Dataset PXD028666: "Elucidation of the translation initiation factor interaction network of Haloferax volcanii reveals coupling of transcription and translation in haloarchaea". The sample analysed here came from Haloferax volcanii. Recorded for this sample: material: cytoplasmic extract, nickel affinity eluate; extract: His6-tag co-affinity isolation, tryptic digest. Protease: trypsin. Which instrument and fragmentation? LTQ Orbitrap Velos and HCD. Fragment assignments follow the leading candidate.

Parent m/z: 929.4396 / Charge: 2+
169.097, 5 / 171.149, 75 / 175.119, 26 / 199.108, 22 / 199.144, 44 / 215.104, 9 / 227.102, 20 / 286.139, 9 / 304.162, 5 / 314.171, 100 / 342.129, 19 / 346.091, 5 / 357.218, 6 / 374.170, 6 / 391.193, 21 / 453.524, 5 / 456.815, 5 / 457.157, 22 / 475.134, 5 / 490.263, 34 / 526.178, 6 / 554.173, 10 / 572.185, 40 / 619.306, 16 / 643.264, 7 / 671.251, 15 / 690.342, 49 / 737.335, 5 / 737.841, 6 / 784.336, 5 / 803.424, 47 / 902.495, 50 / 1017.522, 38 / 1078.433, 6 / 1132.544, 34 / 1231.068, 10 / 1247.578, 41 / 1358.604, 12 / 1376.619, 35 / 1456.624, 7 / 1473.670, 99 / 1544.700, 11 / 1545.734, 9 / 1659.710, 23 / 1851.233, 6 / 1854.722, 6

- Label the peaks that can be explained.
  y1+: 175.12
y2+: 304.16
y3+: 391.19
y4+: 490.26
y5+: 619.31
y6+: 690.34
y7+: 803.42
y8+: 902.50
y9+: 1017.52
y10+: 1132.54
y11+: 1247.58
y12+: 1376.62
y13+: 1473.67
y13++: 737.34
y14+: 1544.70
b2+: 199.14
b3+: 314.17
y3-NH3+: 374.17
y12-H2O+: 1358.60
a2+: 171.15
int(AP): 169.10
int(PE-CO): 199.11
int(VD): 215.10
int(PE): 227.10
int(VDA): 286.14
int(PED): 342.13
int(DDD): 346.09
int(PEDD): 457.16
int(EDDD): 475.13
int(PEDDD): 572.19
int(PEDDDV): 671.25
y13++ iso1: 737.84

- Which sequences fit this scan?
  VVDAPEDDDVLAEVSER
Reliability: 0.99

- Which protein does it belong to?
  Serine hydroxymethyltransferase (glyA1, D4GXG2), residues 387 to 403.

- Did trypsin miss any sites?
  No.